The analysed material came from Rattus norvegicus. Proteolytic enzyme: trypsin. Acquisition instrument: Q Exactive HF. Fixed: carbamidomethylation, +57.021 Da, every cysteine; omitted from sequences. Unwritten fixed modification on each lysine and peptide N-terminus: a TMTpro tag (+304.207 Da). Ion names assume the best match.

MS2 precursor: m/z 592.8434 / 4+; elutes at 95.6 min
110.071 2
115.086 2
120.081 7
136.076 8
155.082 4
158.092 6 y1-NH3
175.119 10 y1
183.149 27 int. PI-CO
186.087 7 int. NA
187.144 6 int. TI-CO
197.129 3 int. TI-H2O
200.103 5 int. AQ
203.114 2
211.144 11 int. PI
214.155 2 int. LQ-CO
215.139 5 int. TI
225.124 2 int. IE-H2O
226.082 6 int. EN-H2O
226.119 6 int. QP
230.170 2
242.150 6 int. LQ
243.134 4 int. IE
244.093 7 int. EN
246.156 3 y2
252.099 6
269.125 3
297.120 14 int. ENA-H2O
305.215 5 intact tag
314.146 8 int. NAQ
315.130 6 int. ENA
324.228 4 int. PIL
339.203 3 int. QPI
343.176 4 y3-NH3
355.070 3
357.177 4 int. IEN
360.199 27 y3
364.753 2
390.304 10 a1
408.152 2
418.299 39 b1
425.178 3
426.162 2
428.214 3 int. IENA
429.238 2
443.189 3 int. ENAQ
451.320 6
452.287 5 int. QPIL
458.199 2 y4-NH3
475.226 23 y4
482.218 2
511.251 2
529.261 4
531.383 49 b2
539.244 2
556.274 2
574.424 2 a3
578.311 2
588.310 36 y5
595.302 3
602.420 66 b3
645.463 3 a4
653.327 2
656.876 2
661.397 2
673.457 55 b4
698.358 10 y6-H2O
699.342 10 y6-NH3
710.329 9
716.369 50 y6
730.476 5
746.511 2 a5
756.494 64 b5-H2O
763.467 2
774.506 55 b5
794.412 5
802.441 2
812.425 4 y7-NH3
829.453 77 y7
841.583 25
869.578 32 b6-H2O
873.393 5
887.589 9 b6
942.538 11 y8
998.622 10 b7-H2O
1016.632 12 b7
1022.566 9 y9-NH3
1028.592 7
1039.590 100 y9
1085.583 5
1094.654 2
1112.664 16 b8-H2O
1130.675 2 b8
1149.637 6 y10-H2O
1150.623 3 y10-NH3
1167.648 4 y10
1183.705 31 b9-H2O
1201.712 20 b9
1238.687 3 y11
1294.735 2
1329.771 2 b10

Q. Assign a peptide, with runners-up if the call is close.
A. IIAATIENAQPILQIDNAR
Estimated confidence: almost certain, 99%